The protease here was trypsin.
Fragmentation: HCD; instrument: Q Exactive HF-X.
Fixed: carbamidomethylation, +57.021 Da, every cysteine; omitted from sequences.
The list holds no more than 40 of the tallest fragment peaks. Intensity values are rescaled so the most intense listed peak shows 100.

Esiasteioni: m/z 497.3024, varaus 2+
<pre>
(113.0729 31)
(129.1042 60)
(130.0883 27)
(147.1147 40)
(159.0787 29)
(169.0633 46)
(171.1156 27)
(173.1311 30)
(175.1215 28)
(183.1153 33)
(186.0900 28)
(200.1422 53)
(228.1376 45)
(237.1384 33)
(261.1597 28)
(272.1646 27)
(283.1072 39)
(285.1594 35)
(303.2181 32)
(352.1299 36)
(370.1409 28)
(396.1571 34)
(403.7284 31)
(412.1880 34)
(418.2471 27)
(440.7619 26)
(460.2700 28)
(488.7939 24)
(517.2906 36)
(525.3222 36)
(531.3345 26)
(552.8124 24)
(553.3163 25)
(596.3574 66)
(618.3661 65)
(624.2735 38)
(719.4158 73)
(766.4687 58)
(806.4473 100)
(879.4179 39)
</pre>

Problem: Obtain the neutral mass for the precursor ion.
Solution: Mass (neutral) 992.590 Da, computed as (m/z − 1.00728) × 2.

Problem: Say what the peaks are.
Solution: 147.1147 [y1 +K]; 525.3222 [y4 +HQI]; 596.3574 [y5 +A]; 766.4687 [y7 +GL]; 440.7619 [y8++ +N]; 228.1376 [b2 +LN]; 285.1594 [b3 +G]; 129.1042 [y1-H2O]; 130.0883 [y1-NH3]; 200.1422 [a2]; 488.7939 [precursor-NH3++]

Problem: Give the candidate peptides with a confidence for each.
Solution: LNGLAHQIK
Certainty: 99%

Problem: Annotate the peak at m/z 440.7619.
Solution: Assignment for m/z 440.7619: y8++, i.e. the last 8 residues (NGLAHQIK), charge 2+.

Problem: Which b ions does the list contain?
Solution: b2 and b3.

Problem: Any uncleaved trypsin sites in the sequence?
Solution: Missed sites: 0.